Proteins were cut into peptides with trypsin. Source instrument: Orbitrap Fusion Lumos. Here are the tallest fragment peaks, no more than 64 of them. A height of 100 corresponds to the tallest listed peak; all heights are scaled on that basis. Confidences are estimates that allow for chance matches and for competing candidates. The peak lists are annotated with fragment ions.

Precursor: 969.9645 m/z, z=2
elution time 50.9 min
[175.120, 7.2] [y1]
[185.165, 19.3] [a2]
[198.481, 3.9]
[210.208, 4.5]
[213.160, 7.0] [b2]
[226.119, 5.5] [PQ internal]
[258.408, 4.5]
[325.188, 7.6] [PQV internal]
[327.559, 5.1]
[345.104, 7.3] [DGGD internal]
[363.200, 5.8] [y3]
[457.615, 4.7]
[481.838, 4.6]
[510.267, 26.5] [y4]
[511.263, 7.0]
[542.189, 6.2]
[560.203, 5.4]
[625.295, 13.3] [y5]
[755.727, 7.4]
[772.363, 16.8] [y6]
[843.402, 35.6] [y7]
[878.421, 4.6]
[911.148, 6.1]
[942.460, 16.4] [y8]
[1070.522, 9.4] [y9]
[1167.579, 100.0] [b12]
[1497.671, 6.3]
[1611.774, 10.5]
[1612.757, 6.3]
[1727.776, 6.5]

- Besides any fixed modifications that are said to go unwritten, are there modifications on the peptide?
  No modification to report.

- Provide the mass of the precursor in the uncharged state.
  Computed: 1937.914 Da. Method: (m/z − 1.00728) × 2.

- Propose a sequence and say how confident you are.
  LVDGGDNTPQVAFDFTSR
Estimated confidence: very high

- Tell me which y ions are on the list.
  y1, y3, y4, y5, y6, y7, y8 and y9.

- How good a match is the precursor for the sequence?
  The expected m/z is 969.9632, making the error +1.3 ppm.

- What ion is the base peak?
  The ion observed at m/z 1167.579 is b12. It represents the first 12 residues (LVDGGDNTPQVA), charge 1+.

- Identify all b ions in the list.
  b2 and b12.